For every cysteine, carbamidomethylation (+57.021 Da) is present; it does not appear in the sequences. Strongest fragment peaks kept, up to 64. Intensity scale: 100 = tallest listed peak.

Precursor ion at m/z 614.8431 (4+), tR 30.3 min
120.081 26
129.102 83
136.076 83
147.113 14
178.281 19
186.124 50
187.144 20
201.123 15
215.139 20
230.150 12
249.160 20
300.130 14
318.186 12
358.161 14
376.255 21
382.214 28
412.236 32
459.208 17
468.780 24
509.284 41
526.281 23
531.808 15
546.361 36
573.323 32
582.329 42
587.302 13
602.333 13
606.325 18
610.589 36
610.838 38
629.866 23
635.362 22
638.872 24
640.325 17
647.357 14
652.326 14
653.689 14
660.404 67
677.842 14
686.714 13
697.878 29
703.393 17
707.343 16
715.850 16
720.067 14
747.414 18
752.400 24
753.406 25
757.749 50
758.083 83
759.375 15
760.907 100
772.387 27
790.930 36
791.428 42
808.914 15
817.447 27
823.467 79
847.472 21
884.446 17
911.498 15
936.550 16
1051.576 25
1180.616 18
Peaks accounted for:
129.102 → y1-H2O
136.076 → immonium Y
147.113 → y1
186.124 → b2
187.144 → internal TL-CO
201.123 → internal LS
215.139 → internal TL
230.150 → internal TK
318.186 → b6 2+
358.161 → internal LED
376.255 → y3
382.214 → b7 2+
412.236 → y7 2+
459.208 → internal TLED
468.780 → y8 2+
531.808 → b10 2+
546.361 → y5
573.323 → b11-H2O 2+
582.329 → b11 2+
610.589 → p-NH3 4+
610.838 → p-NH3 4+ 13C
629.866 → b12-H2O 2+
635.362 → b6
638.872 → b12 2+
647.357 → y11 2+
653.689 → y17 3+
660.404 → y6
686.714 → y18 3+
697.878 → y12 2+
703.393 → b13 2+
747.414 → y13 2+
752.400 → b14-NH3 2+
757.749 → y20 3+
758.083 → y20 3+ 13C
760.907 → b14 2+
790.930 → y14 2+
791.428 → y14 2+ 13C
817.447 → b15 2+
823.467 → y7
847.472 → y15 2+
911.498 → y16 2+
936.550 → y8
1051.576 → y9
1180.616 → y10
Putative peptide: GKNVVHQLSVTLEDLYNGITKK
Reliability: 99%
Calculated mass: 2455.3435 Da
Explained intensity: 79%
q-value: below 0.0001
Protein's organism: Mus musculus
Observed mass: 2455.343 Da
Residues whose order the peaks leave open: G1-K2, N3-V4, G18-I19, T20-K21
Likely also present: GNQLQEFAAMLMPHQK, charge 3, m/z 614.97; its peaks: b3 300.130, y4 509.284, y5 640.325, y6 753.406, y7 884.446

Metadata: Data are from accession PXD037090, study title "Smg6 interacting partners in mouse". Organism(s): Mus musculus. Recorded for this sample: material: chromatoid body from testis; genotype: control (Smg6 floxed, Ngn3-Cre negative); extract: DDX4 immunoprecipitation (chromatoid body isolation). Peptides were produced with trypsin as the protease. Spectra were acquired by HCD fragmentation; the instrument was LTQ Orbitrap Elite.